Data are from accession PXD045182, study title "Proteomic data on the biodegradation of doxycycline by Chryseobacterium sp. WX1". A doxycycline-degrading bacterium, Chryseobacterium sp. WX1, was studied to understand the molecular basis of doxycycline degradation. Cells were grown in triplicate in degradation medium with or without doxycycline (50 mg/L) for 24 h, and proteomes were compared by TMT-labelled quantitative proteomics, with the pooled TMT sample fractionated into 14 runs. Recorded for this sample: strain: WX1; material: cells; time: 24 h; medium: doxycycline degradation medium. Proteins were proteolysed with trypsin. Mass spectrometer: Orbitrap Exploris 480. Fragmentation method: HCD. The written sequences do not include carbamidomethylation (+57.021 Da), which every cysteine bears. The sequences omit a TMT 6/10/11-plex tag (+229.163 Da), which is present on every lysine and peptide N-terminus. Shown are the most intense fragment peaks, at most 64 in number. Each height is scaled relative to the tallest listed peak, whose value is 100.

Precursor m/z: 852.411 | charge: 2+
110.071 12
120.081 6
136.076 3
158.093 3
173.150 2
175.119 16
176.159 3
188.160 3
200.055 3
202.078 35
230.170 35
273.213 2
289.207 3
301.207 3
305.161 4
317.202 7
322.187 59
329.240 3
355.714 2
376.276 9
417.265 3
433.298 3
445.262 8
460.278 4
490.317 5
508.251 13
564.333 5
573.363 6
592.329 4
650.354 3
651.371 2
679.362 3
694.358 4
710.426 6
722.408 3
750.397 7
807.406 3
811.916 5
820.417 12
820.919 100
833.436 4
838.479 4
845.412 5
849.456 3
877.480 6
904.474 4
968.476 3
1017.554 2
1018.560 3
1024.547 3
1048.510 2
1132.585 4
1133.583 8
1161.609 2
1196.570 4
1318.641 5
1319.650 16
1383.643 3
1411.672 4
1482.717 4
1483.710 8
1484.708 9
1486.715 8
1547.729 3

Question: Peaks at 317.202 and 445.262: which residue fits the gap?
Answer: Spacing 128.060 -> glutamine (Q), residue mass 128.059.

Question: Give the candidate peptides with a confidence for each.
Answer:
1) SQFSAM(ox)AIDADFR [90%]

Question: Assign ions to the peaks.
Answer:
y2	322.187
tag ion	230.170
y1	175.119
y4	508.251
p-CH4SO²⁺	820.417
b2	445.262
b5	750.397
b1	317.202
immonium F	120.081
a3	564.333
b11-CH4SO	1318.641
b3	592.329
b9-CH4SO	1132.585
b7-CH4SO	904.474
y2-NH3	305.161
b6-CH4SO	833.436
b4	679.362
a1	289.207
y7	807.406
a5	722.408
b7	968.476
a2	417.265
y1-NH3	158.093
y10-CH4SO	1048.510
b8-CH4SO	1017.554
a4	651.371

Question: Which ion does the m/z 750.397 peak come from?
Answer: Ion: b5. m/z: 750.397. Corresponds to the first 5 residues (SQFSA), charge 1+.

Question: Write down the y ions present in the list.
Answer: y1, y2, y4 and y7.

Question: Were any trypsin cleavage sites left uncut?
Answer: Missed sites: 0.

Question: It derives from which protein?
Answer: Enoyl-CoA hydratase/isomerase family protein (EG352_18040, A0AAD1DW61, Chryseobacterium indologenes), residues 154 to 166 (other genes whose proteins hold it: 5).